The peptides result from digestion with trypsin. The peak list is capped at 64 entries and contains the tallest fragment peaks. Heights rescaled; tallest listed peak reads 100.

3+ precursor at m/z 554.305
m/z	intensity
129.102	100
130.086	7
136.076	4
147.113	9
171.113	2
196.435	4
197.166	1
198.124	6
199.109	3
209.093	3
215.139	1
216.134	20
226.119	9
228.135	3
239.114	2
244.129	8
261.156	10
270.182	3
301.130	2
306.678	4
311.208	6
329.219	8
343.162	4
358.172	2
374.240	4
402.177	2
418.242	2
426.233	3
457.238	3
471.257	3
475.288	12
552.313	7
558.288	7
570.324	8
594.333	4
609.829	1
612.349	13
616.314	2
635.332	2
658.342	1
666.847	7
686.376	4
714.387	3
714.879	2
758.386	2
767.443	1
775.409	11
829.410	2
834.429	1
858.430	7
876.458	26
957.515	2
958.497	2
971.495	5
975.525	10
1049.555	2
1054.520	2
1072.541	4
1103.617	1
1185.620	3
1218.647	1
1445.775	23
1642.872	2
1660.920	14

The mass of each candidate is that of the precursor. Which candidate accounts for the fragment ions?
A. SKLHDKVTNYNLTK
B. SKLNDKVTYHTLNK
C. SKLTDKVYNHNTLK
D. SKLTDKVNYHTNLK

B fits best. Matches (b and y ions) = 6 for A, 19 for B, 10 for C and 12 for D.

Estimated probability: 0.99
Ions assigned: y1-18 129.10, y1-17 130.09, Y immonium 136.08, y1 147.11, b2-18 198.12, b2-17 199.11, int TL 215.14, b2 216.13, int LN 228.14, int HT 239.11, y2-17 244.13, y2 261.16, int YH 301.13, y5^2 306.68, b3-18 311.21, b3 329.22, int LND 343.16, int NDK 358.17, y3 374.24, int TYH 402.18, b4-17 426.23, int NDKV 457.24, int KLND 471.26, y4 475.29, y9^2 552.31, b5 558.29, y5-18 594.33, y10^2 609.83, y5 612.35, b11-18^2 635.33, y11-17^2 658.34, y11^2 666.85, y12-18^2 714.39, y12-17^2 714.88, y6-17 758.39, b7-18 767.44, y6 775.41, y7 876.46, y8-18 957.52, y8-17 958.50, y8 975.53, b9 1049.56, y9 1103.62, y10 1218.65, y12 1445.78